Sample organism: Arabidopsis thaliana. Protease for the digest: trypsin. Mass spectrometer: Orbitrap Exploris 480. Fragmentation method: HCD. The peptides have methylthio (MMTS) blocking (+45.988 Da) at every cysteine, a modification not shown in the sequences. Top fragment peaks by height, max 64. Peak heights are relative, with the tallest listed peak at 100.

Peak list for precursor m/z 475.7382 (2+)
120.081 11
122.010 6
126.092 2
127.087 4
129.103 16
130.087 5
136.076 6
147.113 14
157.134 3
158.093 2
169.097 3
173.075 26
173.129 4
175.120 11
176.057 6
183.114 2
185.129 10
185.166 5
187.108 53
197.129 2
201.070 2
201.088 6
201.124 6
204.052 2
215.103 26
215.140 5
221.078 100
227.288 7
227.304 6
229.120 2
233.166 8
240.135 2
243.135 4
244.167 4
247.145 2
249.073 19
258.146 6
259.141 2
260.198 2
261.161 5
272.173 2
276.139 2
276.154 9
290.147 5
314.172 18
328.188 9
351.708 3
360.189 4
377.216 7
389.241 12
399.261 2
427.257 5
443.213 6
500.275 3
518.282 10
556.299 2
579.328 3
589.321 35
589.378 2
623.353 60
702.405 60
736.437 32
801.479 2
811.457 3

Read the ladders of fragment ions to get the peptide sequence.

Precursor record: m/z 475.7382 | charge 2+ | neutral mass 949.462 Da.

y series, C-terminal residue first, counted from water plus a proton (19.018):
y1 147.113: +128.095 = K
y2 276.154: +129.041 = E
y3 389.241: +113.087 = L/I
y4 518.282: +129.041 = E
y5 589.321: +71.039 = A
y6 702.405: +113.084 = L/I
y7 801.479: +99.074 = V
Final y -> MH+: 148.99 = C(+45.99)

matched_peptide = CVIAELEK; calculated_mass = 949.461 Da. The masses do not tell L from I, so that choice is not read from the ladders.

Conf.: 0.99
Peak identities: a2 (221.078); y6 (702.405); y5 (589.321); b2 (249.073); int. IAE (314.172); y1-H2O (129.103); y1 (147.113); y3 (389.241); y4 (518.282); int. IA (185.129); y2 (276.154); int. AELE (443.213); y2-H2O (258.146); a1 (122.010); int. AE (201.088); y1-NH3 (130.087); int. EL-CO (215.140); int. IAEL (427.257); int. EL (243.135); y4-H2O (500.275); int. IA-CO (157.134); y6++ (351.708); y7 (801.479)